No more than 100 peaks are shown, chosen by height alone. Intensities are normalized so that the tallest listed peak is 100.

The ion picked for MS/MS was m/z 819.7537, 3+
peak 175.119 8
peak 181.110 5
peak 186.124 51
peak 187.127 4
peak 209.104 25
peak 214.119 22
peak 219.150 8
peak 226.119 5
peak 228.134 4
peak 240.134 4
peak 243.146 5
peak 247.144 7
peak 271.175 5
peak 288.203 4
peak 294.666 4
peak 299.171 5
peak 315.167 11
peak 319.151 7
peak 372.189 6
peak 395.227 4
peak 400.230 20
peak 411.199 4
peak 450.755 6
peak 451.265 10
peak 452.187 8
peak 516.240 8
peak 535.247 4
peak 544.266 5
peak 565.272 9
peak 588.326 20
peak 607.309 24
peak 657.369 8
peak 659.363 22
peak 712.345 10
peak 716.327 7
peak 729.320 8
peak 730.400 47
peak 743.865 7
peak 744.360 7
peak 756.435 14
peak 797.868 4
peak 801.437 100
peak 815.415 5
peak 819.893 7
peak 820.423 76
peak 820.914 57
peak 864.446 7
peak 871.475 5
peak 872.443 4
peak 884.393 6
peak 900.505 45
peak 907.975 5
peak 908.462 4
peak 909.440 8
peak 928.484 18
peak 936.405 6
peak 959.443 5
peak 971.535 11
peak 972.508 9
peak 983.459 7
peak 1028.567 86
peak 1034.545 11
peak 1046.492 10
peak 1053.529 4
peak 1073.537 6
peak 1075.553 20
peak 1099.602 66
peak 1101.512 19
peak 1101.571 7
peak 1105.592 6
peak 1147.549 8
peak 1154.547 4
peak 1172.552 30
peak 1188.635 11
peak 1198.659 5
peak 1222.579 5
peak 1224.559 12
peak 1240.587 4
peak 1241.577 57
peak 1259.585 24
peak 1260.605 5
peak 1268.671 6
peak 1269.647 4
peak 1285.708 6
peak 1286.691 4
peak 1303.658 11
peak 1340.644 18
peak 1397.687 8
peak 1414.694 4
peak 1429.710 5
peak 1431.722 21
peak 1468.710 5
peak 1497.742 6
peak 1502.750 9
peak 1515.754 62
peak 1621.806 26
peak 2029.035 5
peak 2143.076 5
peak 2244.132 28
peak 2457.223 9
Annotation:
- 175.12: y(1)
- 181.11: int. AH-CO
- 186.12: a(2)
- 187.13: a(2) isotope
- 209.10: int. AH
- 214.12: b(2)
- 228.13: int. VAG
- 271.18: y(2)-NH3
- 288.20: y(2)
- 294.67: y(4)^2+
- 299.17: int. VAGA
- 315.17: b(3)
- 411.20: b(4)-H2O
- 450.76: y(8)^2+
- 451.27: y(3)
- 516.24: b(5)
- 588.33: y(4)
- 659.36: y(5)
- 716.33: b(7)
- 730.40: y(6)
- 743.87: b(15)^2+
- 801.44: y(7)
- 864.45: b(18)^2+
- 871.48: y(17)^2+
- 900.51: y(8)
- 971.54: y(9)
- 1028.57: y(10)
- 1099.60: y(11)
- 1101.51: b(10)
- 1154.55: b(11)-H2O
- 1172.55: b(11)
- 1198.66: y(12)
- 1241.58: b(12)-H2O
- 1259.59: b(12)
- 1268.67: y(13)-NH3
- 1285.71: y(13)
- 1340.64: b(13)-H2O
- 1429.71: b(14)
- 1468.71: b(15)-H2O
- 2029.04: y(20)
- 2143.08: y(21)
- 2244.13: y(22)
Peptide candidates:
1. [+57.0215]-GVTNSAEKQEASVAGAVAAAHYIR - 0.65
Observed mass: 2456.239 Da

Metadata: The origin of the sample is Verticillium dahliae JR2. Recorded for this sample: strain: JR2; material: mycelium; medium: simulated xylem medium; time: 2 days; extract: GFP pull-down eluate. Digestion protease: trypsin. Acquired on Q Exactive HF. Multiply charged fragments may be listed at their singly charged m/z, since the data were charge-deconvoluted.